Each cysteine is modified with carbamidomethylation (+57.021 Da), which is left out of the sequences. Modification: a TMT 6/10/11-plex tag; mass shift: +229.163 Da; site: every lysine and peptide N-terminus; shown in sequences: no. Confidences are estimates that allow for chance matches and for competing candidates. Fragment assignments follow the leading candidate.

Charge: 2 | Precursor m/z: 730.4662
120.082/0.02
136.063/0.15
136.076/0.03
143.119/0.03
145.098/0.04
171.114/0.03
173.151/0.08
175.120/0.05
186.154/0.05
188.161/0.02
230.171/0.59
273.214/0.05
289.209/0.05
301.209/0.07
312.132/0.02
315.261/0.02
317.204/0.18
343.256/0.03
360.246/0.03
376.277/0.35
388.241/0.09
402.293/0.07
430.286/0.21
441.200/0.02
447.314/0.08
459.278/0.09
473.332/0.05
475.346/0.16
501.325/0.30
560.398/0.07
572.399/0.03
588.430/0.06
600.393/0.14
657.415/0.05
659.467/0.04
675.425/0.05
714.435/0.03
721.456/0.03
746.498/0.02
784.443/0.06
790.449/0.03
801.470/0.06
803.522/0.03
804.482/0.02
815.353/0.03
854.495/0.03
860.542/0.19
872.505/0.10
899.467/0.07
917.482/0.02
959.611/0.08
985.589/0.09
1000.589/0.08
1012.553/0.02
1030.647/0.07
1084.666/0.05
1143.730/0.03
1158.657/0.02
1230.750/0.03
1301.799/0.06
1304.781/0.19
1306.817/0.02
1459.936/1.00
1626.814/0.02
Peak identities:
1459.936  precursor
230.171  intact tag
376.277  y1
501.325  b3
430.286  b2
860.542  y7
317.204  b1
475.346  y2
600.393  b4
872.505  b8
985.589  b9
959.611  y8
1030.647  y9
402.293  a2
801.470  b7
588.430  y3
473.332  a3
289.209  a1
657.415  b5
1084.666  b10
659.467  y4
714.435  b6
803.522  y6
1143.730  y10
721.456  precursor-18^2+
572.399  a4
143.119  AV-28 internal
171.114  AV internal
854.495  b8-18
746.498  y5
Matches:
- SLAVGGSAIVK 0.99
Modified residues: only the fixed ones
Elemental formula: C60[13C]8H120N14[15N]2O18
Calculated mass: 1458.9176 Da
Error: +0.2 ppm
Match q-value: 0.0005
Protein match: Aerobic-type carbon monoxide dehydrogenase homolog, large subunit (coxL1, Q0KEI3)
Species: Cupriavidus necator
Neutral mass: 1458.918 Da

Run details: Derived from Cupriavidus necator H16. Protein digestion was performed with trypsin. Acquisition instrument: Q Exactive. These are deconvoluted peaks, so an ion of higher charge, the precursor included, can appear at its 1+ m/z.